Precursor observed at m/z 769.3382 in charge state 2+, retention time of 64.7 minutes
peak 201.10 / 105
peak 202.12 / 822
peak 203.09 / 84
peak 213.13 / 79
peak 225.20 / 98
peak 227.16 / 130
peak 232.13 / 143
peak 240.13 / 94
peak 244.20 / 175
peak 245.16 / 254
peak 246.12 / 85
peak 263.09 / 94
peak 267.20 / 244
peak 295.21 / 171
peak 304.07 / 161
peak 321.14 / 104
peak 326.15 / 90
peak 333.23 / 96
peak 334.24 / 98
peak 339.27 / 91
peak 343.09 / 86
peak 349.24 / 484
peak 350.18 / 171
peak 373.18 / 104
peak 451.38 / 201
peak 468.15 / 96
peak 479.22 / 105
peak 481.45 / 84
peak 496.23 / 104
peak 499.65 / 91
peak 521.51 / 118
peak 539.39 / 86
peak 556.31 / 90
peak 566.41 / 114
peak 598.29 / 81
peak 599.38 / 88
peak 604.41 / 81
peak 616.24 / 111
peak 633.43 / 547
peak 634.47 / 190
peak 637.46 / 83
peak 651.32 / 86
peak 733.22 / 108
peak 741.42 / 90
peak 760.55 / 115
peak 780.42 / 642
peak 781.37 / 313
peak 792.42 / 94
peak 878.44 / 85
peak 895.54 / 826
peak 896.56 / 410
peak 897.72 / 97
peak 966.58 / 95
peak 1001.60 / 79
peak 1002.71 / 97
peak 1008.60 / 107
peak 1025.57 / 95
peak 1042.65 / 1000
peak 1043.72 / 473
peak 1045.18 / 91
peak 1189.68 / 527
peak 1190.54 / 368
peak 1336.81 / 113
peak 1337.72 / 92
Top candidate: SNFFFDFGNTEGR 99%
Modifications: none
Precursor mass error: -1.0 ppm
Bond coverage: 7 of 12
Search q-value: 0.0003
Precursor neutral mass: 1536.662 Da
Order taken from the database: S1-N2, G8-E11, G12-R13
Annotation:
m/z 202.12: b2
m/z 232.13: y2
m/z 321.14: a3
m/z 349.24: b3
m/z 479.22: b4-NH3
m/z 496.23: b4
m/z 633.43: y6
m/z 634.47: y6 M+1
m/z 741.42: b6-NH3
m/z 760.55: precursor-H2O^2
m/z 780.42: y7
m/z 781.37: y7 M+1
m/z 878.44: y8-NH3
m/z 895.54: y8
m/z 896.56: y8 M+1
m/z 1025.57: y9-NH3
m/z 1042.65: y9
m/z 1043.72: y9 M+1
m/z 1189.68: y10
m/z 1190.54: y10 M+1
m/z 1336.81: y11
m/z 1337.72: y11 M+1

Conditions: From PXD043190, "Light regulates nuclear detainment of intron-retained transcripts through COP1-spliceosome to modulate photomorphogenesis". Sample from Arabidopsis thaliana. Conditions of this sample: genotype: DCS4 overexpression (Flag tag); treatment: immunoprecipitation bait DCS4 (Flag tag). The enzyme used for digestion was trypsin. Peptides were fragmented with HCD and the spectra were recorded on Orbitrap Fusion. MS2 resolution: low (0.5 m/z tolerance).